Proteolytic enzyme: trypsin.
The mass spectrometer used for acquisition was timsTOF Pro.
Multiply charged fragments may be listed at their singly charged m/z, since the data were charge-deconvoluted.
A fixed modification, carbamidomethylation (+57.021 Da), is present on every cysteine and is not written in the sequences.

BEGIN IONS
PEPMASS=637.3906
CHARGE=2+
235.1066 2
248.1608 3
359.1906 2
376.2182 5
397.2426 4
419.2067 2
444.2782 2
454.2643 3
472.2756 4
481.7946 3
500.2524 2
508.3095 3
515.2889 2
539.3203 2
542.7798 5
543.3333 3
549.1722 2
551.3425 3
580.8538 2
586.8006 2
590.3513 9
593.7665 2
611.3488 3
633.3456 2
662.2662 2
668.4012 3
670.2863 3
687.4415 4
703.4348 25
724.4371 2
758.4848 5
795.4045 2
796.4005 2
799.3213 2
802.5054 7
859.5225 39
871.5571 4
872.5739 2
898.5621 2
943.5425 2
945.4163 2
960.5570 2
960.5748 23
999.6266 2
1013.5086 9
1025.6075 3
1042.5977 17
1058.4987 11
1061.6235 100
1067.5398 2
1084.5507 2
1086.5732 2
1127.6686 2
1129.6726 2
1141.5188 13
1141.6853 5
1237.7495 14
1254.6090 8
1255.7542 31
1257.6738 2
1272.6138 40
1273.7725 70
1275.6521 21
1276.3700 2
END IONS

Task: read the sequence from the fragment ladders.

Since the precursor at m/z 637.3906 has charge 2+, its neutral mass is 1272.767 Da.

y series, C-terminal residue first, counted from water plus a proton (19.018):
y2 248.1608: +229.1430 = a gap that could be K + T
y3 376.2182: +128.0574 = Q
y? 590.3513: +214.1331 = a gap that could be L/I + T
y? 703.4348: +113.0835 = L/I
y? 802.5054: +99.0706 = V
y? 859.5225: +57.0171 = G
y? 960.5748: +101.0523 = T
y? 1061.6235: +101.0487 = T
From the last y ion up to MH+: 212.15 = a gap that could be L/I + V

b ladder, read from the N-terminal end, beginning with a proton (1.007):
b? 472.2756: +471.2683 = a gap of unknown composition
b? 898.5621: +426.2865 = a gap of unknown composition
b? 1127.6686: +229.1065 = a gap that could be Q + T
Final b -> MH+ less water: 128.09 = K

Between the cleavages of b 1127.6686 and y 248.1608, by the precursor mass: 101.05 = T

That gives <212.15>TTGVL<214.1331>QTK; these steps do not settle the rest. Leu and Ile weigh the same, so both are written L.

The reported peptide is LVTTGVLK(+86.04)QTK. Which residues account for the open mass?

LV weighs 212.152, for the gap of 212.15.
K(+86.04) weighs 214.132, for the gap of 214.1331.
Peptide mass: 1272.765 Da (calculated).

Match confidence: 90%
Labelled peaks: 248.1608 = y2+ | 376.2182 = y3+ | 590.3513 = y4+ | 703.4348 = y5+ | 802.5054 = y6+ | 859.5225 = y7+ | 960.5748 = y8+ | 1061.6235 = y9+ | 580.8538 = y10++ | 472.2756 = b5+ | 898.5621 = b8+ | 1127.6686 = b10+ | 359.1906 = y3-NH3+ | 943.5425 = y8-NH3+ | 397.2426 = b4-H2O+ | 454.2643 = b5-H2O+ | 1273.7725 = precursor+